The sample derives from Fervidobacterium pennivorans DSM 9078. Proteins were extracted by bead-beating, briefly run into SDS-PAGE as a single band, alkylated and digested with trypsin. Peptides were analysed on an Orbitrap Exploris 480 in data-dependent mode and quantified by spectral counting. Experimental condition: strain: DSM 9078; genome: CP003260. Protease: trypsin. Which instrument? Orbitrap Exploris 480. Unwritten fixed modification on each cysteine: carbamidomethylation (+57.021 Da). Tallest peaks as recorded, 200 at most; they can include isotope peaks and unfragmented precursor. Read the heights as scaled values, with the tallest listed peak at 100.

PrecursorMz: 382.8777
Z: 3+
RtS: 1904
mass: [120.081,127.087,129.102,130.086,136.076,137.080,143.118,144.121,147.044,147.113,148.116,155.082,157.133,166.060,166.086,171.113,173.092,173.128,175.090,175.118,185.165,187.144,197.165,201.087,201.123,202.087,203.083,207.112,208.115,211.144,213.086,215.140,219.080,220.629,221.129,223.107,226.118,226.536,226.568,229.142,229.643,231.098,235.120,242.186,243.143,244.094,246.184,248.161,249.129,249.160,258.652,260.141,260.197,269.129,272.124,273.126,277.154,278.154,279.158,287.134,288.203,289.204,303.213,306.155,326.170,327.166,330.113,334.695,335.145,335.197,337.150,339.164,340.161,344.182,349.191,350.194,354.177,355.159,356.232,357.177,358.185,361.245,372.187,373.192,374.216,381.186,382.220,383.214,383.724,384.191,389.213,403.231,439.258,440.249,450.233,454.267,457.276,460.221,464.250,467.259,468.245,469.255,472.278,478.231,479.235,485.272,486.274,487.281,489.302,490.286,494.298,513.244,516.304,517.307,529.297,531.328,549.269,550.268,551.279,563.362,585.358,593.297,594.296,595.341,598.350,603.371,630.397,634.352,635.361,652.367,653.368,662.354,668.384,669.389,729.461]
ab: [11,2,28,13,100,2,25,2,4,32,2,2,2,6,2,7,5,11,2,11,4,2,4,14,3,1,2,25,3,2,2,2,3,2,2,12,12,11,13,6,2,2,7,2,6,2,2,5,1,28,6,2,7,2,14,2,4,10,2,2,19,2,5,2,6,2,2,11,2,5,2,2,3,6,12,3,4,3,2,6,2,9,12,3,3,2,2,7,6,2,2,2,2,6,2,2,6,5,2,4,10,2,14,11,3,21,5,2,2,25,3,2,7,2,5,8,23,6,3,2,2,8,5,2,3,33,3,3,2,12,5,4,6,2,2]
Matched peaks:
  147.11 y1 +K
  278.15 y2 +M
  349.19 y3 +A
  478.23 y4 +E
  549.27 y5 +A
  662.35 y6 +I
  243.14 b2 +KN
  372.19 b3 +E
  485.27 b4 +I
  598.35 b5 +I
  129.10 y1-H2O
  130.09 y1-NH3
  260.14 y2-H2O
  460.22 y4-H2O
  226.12 b2-NH3
  354.18 b3-H2O
  355.16 b3-NH3
  467.26 b4-H2O
  468.25 b4-NH3
  652.37 b6-NH3
  457.28 a4
  272.12 int(AEA)
  339.16 int(NEI-H2O)
  357.18 int(NEI)
  148.12 y1 13C
  273.13 int(AEA) 13C
  279.16 y2 13C
  350.19 y3 13C
  373.19 b3 13C
  479.24 y4 13C
  486.27 b4 13C
  487.28 b4 13C2
  550.27 y5 13C
  653.37 b6-NH3 13C
Proposed peptide: KNEIIAEAMK 99%
Modified residues: none | Calculated mass: 1145.6114 Da | Precursor error: -0.2 ppm | Species: Fervidobacterium pennivorans | Observed mass: 1145.611 Da | Residues the ladder does not order: K1-N2